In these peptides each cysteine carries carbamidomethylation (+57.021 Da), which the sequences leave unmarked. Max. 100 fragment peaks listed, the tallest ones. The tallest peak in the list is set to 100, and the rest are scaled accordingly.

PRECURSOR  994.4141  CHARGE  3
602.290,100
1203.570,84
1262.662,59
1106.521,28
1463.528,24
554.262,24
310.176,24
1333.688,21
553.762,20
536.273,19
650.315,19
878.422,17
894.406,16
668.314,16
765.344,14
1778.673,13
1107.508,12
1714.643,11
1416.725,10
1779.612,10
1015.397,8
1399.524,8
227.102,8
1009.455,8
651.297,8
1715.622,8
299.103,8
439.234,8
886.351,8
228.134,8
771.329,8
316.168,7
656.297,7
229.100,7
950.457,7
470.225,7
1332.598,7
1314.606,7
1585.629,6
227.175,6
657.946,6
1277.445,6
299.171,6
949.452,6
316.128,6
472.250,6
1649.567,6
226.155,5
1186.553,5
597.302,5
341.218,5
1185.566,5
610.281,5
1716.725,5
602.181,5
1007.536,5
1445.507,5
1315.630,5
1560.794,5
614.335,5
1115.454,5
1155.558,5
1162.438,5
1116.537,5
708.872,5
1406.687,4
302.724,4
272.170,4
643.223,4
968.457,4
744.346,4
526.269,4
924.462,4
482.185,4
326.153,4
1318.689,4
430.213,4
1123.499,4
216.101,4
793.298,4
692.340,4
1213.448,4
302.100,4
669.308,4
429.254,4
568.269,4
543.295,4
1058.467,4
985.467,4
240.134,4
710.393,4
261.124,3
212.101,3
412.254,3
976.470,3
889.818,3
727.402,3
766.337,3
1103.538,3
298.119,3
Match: KPEDWDDEM[+15.9949]DGEWEPPMIDNPEYK
Probability correct: 99%
Other contenders: -
PTMs: oxidation on M9; Molecular formula: C130H181N29O48S2; Precursor mass error: +5.0 ppm; Species: Caenorhabditis elegans; Neutral mass: 2980.220 Da; Order taken from the database: K1-P2, E3-D4, G11-E12, P21-E22, Y23-K24
Ions assigned: y2 (310.18), y4 (536.27), y5 (650.32), y6 (765.34), y7 (878.42), y8 (1009.46), y9 (1106.52), y9²⁺ (553.76), y10 (1203.57), y10²⁺ (602.29), y11 (1332.60), b2 (226.16), b4 (470.23), b5 (656.30), b6 (771.33), b7 (886.35), b8 (1015.40), b9 (1162.44), b10 (1277.45), b12 (1463.53), b14 (1778.67), b14²⁺ (889.82), y10-H2O (1185.57), y10-NH3 (1186.55), y11-H2O (1314.61), b4-NH3²⁺ (227.10), b12-CH4SO (1399.52), b12-H2O (1445.51), b14-CH4SO (1714.64), NP internal (212.10), PM internal (229.10), EW-H2O internal (298.12), DGE internal (302.10), EW internal (316.13), PPM internal (326.15), PPMI internal (439.23), PPMID internal (554.26)

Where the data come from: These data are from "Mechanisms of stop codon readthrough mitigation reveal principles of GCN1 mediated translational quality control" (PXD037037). Organisms in this study: Caenorhabditis elegans and Homo sapiens. Proteins were digested with trypsin. Data were collected with HCD fragmentation on Q Exactive HF.